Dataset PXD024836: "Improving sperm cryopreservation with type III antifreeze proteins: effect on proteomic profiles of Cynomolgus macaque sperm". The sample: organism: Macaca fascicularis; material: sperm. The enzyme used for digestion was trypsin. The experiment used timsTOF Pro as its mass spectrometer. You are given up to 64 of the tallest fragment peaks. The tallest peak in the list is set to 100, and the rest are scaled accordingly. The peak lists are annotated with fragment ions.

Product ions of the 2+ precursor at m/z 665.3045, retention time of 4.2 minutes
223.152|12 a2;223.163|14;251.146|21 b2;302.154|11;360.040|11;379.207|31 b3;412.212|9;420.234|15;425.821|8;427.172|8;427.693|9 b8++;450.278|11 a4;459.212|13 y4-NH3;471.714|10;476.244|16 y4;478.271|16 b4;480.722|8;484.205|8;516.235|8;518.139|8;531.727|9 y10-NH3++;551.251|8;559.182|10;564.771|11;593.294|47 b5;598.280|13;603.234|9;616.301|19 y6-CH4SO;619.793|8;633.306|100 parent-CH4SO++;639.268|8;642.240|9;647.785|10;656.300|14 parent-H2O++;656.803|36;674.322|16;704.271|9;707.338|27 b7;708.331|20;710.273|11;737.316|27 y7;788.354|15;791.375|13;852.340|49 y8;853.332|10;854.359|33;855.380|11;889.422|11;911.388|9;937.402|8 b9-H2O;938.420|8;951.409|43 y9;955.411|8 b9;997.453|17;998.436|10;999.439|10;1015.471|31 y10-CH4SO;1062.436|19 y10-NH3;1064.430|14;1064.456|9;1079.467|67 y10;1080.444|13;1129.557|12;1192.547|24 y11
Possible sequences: {"HLQVDGGM(+15.99)TNNK": 0.99}
PTMs: oxidation on M8 | Molecular formula: C53H88N18O20S | Backbone bonds with an ion: 8 of 11 | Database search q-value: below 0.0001 | Order taken from the database: N10-K12